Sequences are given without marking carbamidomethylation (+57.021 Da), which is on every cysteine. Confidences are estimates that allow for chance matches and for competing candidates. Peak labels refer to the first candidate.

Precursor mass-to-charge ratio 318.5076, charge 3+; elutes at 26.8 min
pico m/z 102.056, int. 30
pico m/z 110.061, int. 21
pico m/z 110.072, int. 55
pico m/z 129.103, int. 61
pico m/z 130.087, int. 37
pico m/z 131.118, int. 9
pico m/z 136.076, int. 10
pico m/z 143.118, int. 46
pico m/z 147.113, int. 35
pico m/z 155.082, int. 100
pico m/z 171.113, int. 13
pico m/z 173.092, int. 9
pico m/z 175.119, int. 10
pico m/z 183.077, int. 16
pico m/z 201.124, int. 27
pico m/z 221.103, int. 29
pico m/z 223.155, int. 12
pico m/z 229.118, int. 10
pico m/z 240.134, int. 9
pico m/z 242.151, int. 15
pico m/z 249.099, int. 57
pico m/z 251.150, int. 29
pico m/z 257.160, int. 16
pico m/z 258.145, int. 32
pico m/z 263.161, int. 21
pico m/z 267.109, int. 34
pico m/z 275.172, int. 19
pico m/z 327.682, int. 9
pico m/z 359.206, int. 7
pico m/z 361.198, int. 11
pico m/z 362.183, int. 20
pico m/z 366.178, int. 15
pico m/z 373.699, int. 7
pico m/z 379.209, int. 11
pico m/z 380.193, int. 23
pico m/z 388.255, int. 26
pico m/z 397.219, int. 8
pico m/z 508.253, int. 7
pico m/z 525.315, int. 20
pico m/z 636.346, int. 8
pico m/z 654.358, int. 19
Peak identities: 147.11 -> y1+; 275.17 -> y2+; 388.26 -> y3+; 525.32 -> y4+; 263.16 -> y4++; 654.36 -> y5+; 327.68 -> y5++; 129.10 -> y1-H2O+; 130.09 -> y1-NH3+; 257.16 -> y2-H2O+; 258.15 -> y2-NH3+; 636.35 -> y5-H2O+; 183.08 -> b2-H2O+; 102.06 -> a1+; 173.09 -> a2+; 362.18 -> internal EHL-H2O; 366.18 -> internal VEH; 379.21 -> internal HLQ; 380.19 -> internal EHL; 508.25 -> internal EHLQ; 110.07 -> H immonium
Candidates:
1) EAVEHLQK (90%)
PTMs: none
Formula: C41H68N12O14
Theoretical neutral mass: 952.4978 Da
Precursor mass error: +3.3 ppm
Share of listed intensity explained: 51%
Bonds covered: 5 of 7
Observed mass: 952.501 Da
Stretches of unproven order: E1-V3

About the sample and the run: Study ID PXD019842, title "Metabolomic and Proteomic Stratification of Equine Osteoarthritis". Taxonomy: Equus caballus. Experimental condition: material: synovial fluid; extract: ProteoMiner depleted. The protein sample was treated with trypsin for digestion. MS instrument: Q Exactive.